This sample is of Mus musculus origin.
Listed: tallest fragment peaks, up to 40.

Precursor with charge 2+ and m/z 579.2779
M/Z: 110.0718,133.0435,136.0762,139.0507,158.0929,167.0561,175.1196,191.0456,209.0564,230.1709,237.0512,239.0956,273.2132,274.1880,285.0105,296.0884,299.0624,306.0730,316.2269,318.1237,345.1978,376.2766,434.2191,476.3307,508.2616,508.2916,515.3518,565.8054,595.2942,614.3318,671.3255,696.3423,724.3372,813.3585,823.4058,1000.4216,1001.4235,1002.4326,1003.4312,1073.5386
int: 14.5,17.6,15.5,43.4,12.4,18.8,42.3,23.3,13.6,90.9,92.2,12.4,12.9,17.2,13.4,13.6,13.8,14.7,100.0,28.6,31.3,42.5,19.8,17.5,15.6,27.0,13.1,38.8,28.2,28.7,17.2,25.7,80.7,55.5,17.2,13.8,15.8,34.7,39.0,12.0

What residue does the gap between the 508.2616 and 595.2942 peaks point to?
The spacing of 87.0326 matches serine (S), whose residue mass is 87.0320.

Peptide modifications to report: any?
Yes. Mods: a TMT 6/10/11-plex tag on the N-terminus, deamidation on N1 and carbamidomethylation on C6.

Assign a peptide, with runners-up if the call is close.
  (+229.16)-N(+0.98)YSEVC(+57.02)R 99%

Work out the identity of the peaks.
133.0435,Imm-C(cam)
136.0762,Imm-Y
158.0929,y1-17
175.1196,y1
230.1709,whole tag
318.1237,y2-17
345.1978,b1
434.2191,y3
508.2616,b2
595.2942,b3
696.3423,a4
724.3372,b4
813.3585,y6
823.4058,b5

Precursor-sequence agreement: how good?
A theoretical m/z of 579.2766 puts the error at +2.3 ppm.

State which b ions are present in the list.
b1, b2, b3, b4 and b5.

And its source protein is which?
Osteopetrosis-associated transmembrane protein 1 (Ostm1, Q8BGT0), residues 220 to 226.